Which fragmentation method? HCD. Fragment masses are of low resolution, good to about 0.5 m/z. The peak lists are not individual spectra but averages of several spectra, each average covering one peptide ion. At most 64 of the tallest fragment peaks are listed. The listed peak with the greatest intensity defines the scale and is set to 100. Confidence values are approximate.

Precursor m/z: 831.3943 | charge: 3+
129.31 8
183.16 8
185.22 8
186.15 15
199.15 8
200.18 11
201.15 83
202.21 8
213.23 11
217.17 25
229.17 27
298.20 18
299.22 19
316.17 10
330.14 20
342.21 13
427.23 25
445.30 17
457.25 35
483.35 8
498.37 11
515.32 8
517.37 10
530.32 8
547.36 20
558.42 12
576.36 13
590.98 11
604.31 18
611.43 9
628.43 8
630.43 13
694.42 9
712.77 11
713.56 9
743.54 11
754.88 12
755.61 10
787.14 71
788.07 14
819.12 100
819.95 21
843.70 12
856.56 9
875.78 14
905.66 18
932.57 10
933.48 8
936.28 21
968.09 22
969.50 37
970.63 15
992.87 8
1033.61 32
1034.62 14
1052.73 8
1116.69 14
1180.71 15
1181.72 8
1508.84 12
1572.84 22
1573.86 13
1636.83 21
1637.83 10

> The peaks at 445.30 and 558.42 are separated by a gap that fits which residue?
Measured gap 113.12 versus residue mass 113.08: a match to leucine or isoleucine (L/I).

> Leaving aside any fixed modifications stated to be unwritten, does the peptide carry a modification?
Yes, the peptide is modified: oxidation on M17 and oxidation on M19.

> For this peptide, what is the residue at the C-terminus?
Lysine [K].

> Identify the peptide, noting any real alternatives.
{"DISELANIPDEDFPEIM[Oxidation]PM[Oxidation]RK": 0.99}

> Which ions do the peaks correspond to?
547.36: y_4, 694.42: y_5, 1033.61: y_8, 517.37: y_8^2, 1180.71: y_9, 712.77: y_11^2, 1636.83: y_13, 819.12: y_13^2, 875.78: y_14^2, 932.57: y_15^2, 968.09: y_16^2, 755.61: y_19^3, 229.17: b_2, 316.17: b_3, 445.30: b_4, 558.42: b_5, 743.54: b_7, 856.56: b_8, 843.70: b_15^2, 787.14: y_20-18^3, 298.20: b_3-18, 427.23: b_4-18, 611.43: b_6-18, 201.15: a_2, 1034.62: y_8 M+1, 1181.72: y_9 M+1, 1637.83: y_13 M+1

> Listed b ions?
b2, b3, b4, b5, b7, b8 and b15.

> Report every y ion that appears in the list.
y4, y5, y8, y9, y11, y13, y14, y15, y16 and y19.

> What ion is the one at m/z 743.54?
Ion b_7 is the peak at m/z 743.54: the first 7 residues (DISELAN), charge 1+.